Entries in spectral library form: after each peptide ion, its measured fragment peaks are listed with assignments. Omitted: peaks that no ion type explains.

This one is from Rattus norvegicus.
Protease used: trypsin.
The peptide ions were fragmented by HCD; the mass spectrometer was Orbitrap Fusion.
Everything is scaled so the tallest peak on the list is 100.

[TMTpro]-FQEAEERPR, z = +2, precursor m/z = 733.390
272.172 , 48 y(2)
305.214 , 17 whole tag
424.288 , 16 a(1)
428.273 , 27 y(3)
452.283 , 34 b(1)
540.289 , 13 y(4)-NH3
557.315 , 31 y(4)
580.341 , 15 b(2)
597.807 , 13 b(7)++
709.384 , 23 b(3)
724.384 , 23 p-H2O++
724.877 , 100 p-NH3++
757.394 , 18 y(6)
780.421 , 13 b(4)
909.464 , 26 b(5)
1038.504 , 18 b(6)
P(correct): 99%

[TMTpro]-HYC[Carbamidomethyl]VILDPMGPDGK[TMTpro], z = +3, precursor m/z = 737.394
136.076 , 85 immonium Y
305.214 , 24 whole tag
360.714 , 14 y(4)++
383.187 , 40 b(3)++
432.721 , 44 b(4)++
451.320 , 100 y(1)
508.341 , 26 y(2)
623.367 , 14 y(3)
720.421 , 15 y(4)
777.443 , 19 y(5)
P(correct): 99%

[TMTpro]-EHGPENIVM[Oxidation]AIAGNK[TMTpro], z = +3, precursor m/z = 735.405
305.214 , 36 whole tag
318.148 , 7 internal VM[Oxidation]A
341.145 , 10 internal PEN
427.720 , 14 b(5)++
434.257 , 21 b(1)
451.320 , 55 y(1)
475.736 , 8 b(6)-H2O++
484.741 , 100 b(6)++
541.283 , 65 b(7)++
543.321 , 8 a(2)
565.364 , 13 y(2)
571.316 , 29 b(2)
590.818 , 22 b(8)++
622.384 , 29 y(3)
628.337 , 18 b(3)
664.335 , 22 b(9)++
693.421 , 36 y(4)
699.852 , 7 b(10)++
968.475 , 8 b(6)
P(correct): 99%

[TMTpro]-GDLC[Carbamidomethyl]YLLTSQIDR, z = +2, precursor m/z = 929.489
136.076 , 24 immonium Y
158.092 , 13 y(1)-NH3
175.119 , 100 y(1)
305.214 , 23 whole tag
362.235 , 20 b(1)
437.185 , 13 internal LC[Carbamidomethyl]Y
477.263 , 54 b(2)
531.288 , 10 y(4)
590.347 , 13 b(3)
719.366 , 22 y(6)
750.378 , 32 b(4)
832.450 , 18 y(7)
913.441 , 24 b(5)
945.535 , 13 y(8)
1026.528 , 23 b(6)
1381.714 , 37 y(11)
P(correct): 99%

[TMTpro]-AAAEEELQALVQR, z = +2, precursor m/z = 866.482
175.119 , 53 y(1)
305.214 , 55 whole tag
348.256 , 40 a(1)
376.251 , 100 b(1)
447.289 , 41 b(2)
518.326 , 38 b(3)
647.368 , 41 b(4)
776.410 , 24 b(5)
827.508 , 31 y(7)
905.454 , 53 b(6)
956.552 , 24 y(8)
P(correct): 99%

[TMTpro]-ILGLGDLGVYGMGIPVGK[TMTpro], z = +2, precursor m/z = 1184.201
305.215 , 50 whole tag
390.304 , 36 a(1)
418.298 , 65 b(1)
451.320 , 62 y(1)
508.342 , 42 y(2)
531.382 , 30 b(2)
588.404 , 23 b(3)
701.487 , 12 b(4)
704.462 , 100 y(4)
873.536 , 49 b(6)
1043.640 , 28 b(8)
1142.708 , 17 b(9)
P(correct): 99%